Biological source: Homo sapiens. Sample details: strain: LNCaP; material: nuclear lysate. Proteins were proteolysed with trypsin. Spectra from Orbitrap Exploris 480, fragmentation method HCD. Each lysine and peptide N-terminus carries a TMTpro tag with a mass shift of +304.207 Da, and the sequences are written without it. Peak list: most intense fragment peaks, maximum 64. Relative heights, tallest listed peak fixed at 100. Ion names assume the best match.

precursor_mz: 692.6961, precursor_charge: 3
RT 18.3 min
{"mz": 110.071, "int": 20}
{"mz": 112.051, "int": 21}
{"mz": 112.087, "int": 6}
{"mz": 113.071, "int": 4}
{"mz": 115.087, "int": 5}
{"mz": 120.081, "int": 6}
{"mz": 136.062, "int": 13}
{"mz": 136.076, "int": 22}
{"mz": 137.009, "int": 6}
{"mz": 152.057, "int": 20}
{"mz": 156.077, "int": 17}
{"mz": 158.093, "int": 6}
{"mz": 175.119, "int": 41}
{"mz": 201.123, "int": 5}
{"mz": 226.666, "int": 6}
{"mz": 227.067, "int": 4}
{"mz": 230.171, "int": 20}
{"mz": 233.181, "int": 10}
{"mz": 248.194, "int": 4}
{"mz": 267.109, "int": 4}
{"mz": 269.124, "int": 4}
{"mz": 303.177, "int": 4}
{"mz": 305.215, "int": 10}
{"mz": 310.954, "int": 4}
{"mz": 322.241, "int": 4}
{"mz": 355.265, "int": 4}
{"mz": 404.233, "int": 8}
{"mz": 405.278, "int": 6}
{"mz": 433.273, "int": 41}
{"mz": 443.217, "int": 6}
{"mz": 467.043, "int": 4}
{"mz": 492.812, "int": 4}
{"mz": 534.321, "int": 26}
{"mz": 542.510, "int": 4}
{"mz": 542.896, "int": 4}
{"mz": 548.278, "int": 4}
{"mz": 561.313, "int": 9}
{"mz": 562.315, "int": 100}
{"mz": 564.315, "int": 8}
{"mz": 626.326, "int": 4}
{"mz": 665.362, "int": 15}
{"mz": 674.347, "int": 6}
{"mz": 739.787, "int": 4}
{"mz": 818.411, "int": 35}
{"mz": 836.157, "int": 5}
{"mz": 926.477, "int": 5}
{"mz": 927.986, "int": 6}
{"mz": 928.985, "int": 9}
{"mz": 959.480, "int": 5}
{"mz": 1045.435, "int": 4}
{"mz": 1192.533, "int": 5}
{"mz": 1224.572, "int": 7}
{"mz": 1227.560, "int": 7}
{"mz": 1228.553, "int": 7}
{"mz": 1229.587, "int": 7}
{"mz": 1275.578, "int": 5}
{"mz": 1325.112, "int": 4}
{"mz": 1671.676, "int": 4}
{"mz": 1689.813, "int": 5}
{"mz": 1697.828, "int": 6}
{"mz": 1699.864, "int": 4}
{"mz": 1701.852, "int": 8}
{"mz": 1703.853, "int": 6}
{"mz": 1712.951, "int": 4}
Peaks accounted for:
175.12 → y(1) +R
303.18 → y(2) +Q
548.28 → y(5) +SGT
818.41 → y(8) +GNV
1192.53 → y(11) +QMD
158.09 → y(1)-NH3
1275.58 → y(12)-CH4SO
112.09 → imm R-NH3
305.22 → cleaved tag
Leading candidate: KM[Oxidation]QMDGNVSGTQR (80%); alternatively KMQM[Oxidation]DGNVSGTQR (15%)
Taxon: Homo sapiens
Precursor neutral mass: 2075.066 Da